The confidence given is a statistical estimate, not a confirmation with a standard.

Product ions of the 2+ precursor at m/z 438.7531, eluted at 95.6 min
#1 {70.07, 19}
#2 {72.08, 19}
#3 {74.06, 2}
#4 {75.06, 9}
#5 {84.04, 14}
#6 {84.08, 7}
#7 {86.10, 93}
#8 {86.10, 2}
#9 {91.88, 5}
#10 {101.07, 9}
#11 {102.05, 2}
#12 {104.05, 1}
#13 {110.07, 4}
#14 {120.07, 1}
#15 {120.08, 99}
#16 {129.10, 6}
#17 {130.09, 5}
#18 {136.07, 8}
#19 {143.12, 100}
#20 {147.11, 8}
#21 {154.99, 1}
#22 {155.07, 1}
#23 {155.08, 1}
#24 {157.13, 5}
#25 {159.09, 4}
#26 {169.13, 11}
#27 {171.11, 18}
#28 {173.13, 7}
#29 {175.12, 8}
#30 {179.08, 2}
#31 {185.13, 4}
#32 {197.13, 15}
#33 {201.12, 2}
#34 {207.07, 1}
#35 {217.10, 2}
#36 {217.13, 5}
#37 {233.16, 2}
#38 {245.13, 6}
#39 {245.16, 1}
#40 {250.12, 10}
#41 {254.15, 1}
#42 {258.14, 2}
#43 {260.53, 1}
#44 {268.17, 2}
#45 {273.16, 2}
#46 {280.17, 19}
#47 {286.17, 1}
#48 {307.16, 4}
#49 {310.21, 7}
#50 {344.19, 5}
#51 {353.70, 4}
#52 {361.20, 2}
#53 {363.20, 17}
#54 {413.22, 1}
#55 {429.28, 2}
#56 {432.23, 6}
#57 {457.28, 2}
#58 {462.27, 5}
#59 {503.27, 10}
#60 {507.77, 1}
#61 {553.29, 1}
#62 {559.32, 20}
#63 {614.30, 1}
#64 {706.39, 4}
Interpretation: GIFPVLCK
P(correct): 99%
Modified residues: none
Chemical formula: C42H69N9O9S
Error: -2.6 ppm
Matched intensity: 79%
Bond coverage: 6 of 7
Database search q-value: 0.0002
What each peak is: Imm-P = 70.07; Imm-V = 72.08; Imm-K-NH3 = 84.08; Imm-L/I = 86.10; Imm-F = 120.08; y1-H2O = 129.10; y1-NH3 = 130.09; a2 = 143.12; y1 = 147.11; int. PV-CO = 169.13; b2 = 171.11; int. PV = 197.13; int. LC = 217.10; int. FP-CO = 217.13; int. FP = 245.13; y2 = 250.12; y5^2+ = 280.17; int. PVL = 310.21; int. FPV = 344.19; y6^2+ = 353.70; y3 = 363.20; int. PVLC = 413.22; int. IFPV = 457.28; y4 = 462.27; y5 = 559.32; y6 = 706.39

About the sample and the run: In terms of species, the sample is from Homo sapiens. Sample conditions: material: brain tissue, Brodmann area 39; extract: sarkosyl-insoluble fraction; clinical group: progressive supranuclear palsy. The protease used was trypsin. Fragmentation was carried out by HCD, with Q Exactive HF as the instrument.